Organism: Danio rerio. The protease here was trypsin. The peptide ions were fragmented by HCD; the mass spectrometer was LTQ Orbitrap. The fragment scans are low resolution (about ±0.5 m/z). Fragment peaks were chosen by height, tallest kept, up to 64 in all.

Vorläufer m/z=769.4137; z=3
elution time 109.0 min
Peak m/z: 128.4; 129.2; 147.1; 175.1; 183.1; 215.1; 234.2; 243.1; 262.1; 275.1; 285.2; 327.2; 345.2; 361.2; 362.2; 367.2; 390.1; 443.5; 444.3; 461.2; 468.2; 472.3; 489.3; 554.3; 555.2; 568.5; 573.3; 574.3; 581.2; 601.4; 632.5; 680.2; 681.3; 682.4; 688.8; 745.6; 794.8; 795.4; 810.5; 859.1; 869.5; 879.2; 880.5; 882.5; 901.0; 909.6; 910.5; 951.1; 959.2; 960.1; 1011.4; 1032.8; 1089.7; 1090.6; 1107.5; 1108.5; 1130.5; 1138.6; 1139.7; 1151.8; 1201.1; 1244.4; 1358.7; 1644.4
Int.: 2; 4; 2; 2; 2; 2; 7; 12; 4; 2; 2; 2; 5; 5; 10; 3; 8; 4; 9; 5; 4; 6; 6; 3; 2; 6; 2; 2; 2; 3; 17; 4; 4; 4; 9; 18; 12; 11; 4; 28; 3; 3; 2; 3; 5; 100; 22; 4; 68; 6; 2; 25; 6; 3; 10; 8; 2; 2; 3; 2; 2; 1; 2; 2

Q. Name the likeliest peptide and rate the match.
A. GANFVTQVLLRPGASDLTGSFR
Chance of being right: 99%

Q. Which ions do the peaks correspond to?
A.
- y1, 175.1
- y7, 795.4
- y8, 882.5
- y11, 1107.5
- y11^2, 554.3
- y12^2, 632.5
- y14^2, 745.6
- y15^2, 794.8
- y16^2, 859.1
- y17^2, 909.6
- y18^2, 959.2
- y19^2, 1032.8
- y20^2, 1089.7
- b2, 129.2
- b3, 243.1
- b4, 390.1
- b5, 489.3
- b5-NH3, 472.3
- a3, 215.1
- a4, 362.2
- a5, 461.2
- y13^2 or y19^3, 688.8
- y11 iso1, 1108.5

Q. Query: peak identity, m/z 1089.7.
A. At m/z 1089.7: y20^2, corresponding to the last 20 residues (NFVTQVLLRPGASDLTGSFR), charge 2+.

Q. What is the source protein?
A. Dolichol-phosphate mannosyltransferase subunit 1 (dpm1, Q6DEJ9), residues 157 to 178.

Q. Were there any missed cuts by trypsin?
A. No missed sites.

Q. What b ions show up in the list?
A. b2, b3, b4 and b5.